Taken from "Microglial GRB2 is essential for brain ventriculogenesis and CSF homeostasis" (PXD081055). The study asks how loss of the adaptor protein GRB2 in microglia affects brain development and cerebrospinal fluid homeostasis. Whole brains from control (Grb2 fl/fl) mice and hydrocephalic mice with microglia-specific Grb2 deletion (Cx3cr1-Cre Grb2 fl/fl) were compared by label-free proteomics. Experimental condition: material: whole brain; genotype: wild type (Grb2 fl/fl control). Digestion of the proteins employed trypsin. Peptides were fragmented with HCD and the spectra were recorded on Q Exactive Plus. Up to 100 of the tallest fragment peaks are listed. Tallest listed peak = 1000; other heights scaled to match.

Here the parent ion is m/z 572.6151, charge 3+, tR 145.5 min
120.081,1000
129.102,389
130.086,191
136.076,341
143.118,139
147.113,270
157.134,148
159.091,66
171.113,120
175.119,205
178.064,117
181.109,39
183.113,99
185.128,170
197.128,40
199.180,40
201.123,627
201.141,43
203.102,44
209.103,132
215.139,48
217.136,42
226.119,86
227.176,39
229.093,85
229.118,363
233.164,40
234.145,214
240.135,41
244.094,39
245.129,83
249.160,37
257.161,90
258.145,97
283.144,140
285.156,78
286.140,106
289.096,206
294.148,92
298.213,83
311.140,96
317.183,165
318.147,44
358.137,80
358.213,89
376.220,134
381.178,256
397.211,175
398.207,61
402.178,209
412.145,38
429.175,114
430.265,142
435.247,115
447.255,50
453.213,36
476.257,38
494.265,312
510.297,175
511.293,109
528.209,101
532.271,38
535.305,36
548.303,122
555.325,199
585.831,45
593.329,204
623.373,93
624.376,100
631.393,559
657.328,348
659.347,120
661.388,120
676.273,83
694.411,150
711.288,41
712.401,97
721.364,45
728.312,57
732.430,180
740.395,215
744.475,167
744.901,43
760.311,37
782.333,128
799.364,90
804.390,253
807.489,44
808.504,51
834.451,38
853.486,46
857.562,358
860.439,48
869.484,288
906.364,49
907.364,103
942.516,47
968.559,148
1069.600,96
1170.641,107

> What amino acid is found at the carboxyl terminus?
Lysine, K.

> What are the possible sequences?
NNEALDAALFYLSM(ox)K (confident)

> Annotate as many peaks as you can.
mz,ion
120.081,immonium F
129.102,y(1)-18
657.328,y(5)
136.076,immonium Y
494.265,y(4)
147.113,y(1)
381.178,y(3)
804.390,y(6)
740.395,y(6)-64
593.329,y(5)-64
130.086,y(1)-17
317.183,y(3)-64
430.265,y(4)-64
782.333,b(8)-17
429.175,b(4)
294.148,y(2)
799.364,b(8)
229.093,b(2)
358.137,b(3)
728.312,b(7)
853.486,y(7)-64
711.288,b(7)-17
476.257,y(4)-18
412.145,b(4)-17
Looks chimeric with: AHMGMFTELAILYSK, charge 3, m/z 571.29; its peaks: b(2) 209.103, y(2) 234.145, y(3) 397.211, b(5) 528.209, y(5) 623.373, y(6) 694.411